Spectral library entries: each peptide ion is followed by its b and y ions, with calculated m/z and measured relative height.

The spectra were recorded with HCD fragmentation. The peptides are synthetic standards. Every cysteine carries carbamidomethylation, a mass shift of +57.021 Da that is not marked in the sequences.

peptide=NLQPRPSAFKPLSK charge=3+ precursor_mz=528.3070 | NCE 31
[147.113, 1] <y1>;
[228.134, 11] <b2>;
[234.145, 6] <y2>;
[356.193, 6] <b3>;
[444.282, 16] <y4>;
[565.838, 2] <y10++>;
[572.377, 2] <y5>;
[614.364, 100] <y11++>;
[678.393, 55] <y12++>;
[734.935, 6] <y13++>;
[974.567, 3] <y9>

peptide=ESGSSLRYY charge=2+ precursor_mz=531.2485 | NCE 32
[182.081, 32] <y1>;
[217.082, 9] <b2>;
[345.145, 13] <y2>;
[501.246, 52] <y3>;
[614.330, 65] <y4>;
[701.362, 100] <y5>;
[717.353, 4] <b7>;
[788.394, 35] <y6>;
[845.415, 81] <y7>;
[932.447, 20] <y8>

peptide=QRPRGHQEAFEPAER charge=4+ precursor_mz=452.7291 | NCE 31
[175.119, 13] <y1>;
[236.629, 34] <y4++>;
[285.167, 2] <b2>;
[287.491, 5] <b7+++>;
[304.162, 6] <y2>;
[330.506, 24] <b8+++>;
[354.185, 23] <b9+++>;
[366.704, 14] <b6++>;
[375.199, 22] <y3>;
[430.734, 8] <b7++>;
[472.251, 100] <y4>;
[495.255, 46] <b8++>;
[530.773, 77] <b9++>;
[601.294, 8] <y5>;
[604.308, 48] <b10++>;
[668.829, 20] <b11++>;
[748.362, 4] <y6>

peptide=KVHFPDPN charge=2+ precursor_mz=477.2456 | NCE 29
[133.061, 10] <y1>;
[228.171, 3] <b2>;
[230.114, 100] <y2>;
[305.179, 2] <b5++>;
[345.140, 5] <y3>;
[362.692, 30] <b6++>;
[365.230, 27] <b3>;
[411.219, 15] <b7++>;
[442.193, 14] <y4>;
[512.298, 33] <b4>;
[589.262, 17] <y5>;
[609.351, 2] <b5>;
[724.378, 66] <b6>;
[726.321, 3] <y6>

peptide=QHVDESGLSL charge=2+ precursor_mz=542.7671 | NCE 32
[110.071, 3] <imm H>;
[132.102, 49] <y1>;
[219.134, 100] <y2>;
[266.125, 13] <b2>;
[365.193, 14] <b3>;
[377.162, 2] <b7++>;
[480.220, 3] <b4>;
[609.263, 7] <b5>;
[696.295, 7] <b6>;
[753.316, 53] <b7>;
[866.400, 34] <b8>;
[953.432, 7] <b9>

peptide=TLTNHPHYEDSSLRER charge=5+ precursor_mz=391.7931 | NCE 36
[175.119, 46] <y1>;
[215.139, 10] <b2>;
[287.177, 5] <y4++>;
[304.162, 14] <y2>;
[330.693, 6] <y5++>;
[374.209, 100] <y6++>;
[401.204, 2] <b7++>;
[431.206, 23] <y10+++>;
[431.723, 27] <y7++>;
[463.557, 6] <y11+++>;
[496.244, 30] <y8++>;
[577.775, 72] <y9++>;
[646.305, 39] <y10++>;
[694.831, 49] <y11++>;
[747.411, 12] <y6>;
[862.438, 2] <y7>;
[991.480, 3] <y8>;
[1154.544, 5] <y9>